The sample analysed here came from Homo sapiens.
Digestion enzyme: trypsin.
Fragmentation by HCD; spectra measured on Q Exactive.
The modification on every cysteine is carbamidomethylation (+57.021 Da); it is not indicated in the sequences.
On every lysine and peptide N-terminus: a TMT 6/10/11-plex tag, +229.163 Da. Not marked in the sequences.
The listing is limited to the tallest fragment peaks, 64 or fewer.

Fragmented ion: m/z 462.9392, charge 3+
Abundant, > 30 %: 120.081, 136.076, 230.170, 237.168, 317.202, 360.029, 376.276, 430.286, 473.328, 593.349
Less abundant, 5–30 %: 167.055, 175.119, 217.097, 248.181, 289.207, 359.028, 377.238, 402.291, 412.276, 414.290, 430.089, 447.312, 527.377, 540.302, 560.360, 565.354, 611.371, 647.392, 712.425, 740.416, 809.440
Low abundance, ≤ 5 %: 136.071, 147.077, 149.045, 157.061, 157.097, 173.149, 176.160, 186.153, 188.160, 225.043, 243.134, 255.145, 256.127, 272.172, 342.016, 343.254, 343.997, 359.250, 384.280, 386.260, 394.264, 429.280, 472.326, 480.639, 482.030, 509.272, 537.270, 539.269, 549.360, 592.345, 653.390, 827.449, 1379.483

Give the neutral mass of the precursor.
Applying (m/z − 1.00728) × 3 yields 1385.796 Da.

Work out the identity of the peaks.
* 376.276 = y1
* 473.328 = y2
* 237.168 = y2^2
* 560.360 = y3
* 647.392 = y4
* 317.202 = b1
* 430.286 = b2
* 593.349 = b3
* 740.416 = b4
* 827.449 = b5
* 359.250 = y1-NH3
* 272.172 = y3-NH3^2
* 412.276 = b2-H2O
* 809.440 = b5-H2O
* 289.207 = a1
* 402.291 = a2
* 565.354 = a3
* 712.425 = a4
* 120.081 = Imm-F
* 136.076 = Imm-Y
* 230.170 = whole tag

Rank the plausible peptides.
{"SIYFSSPK": "firm"}

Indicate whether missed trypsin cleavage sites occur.
Count: 0.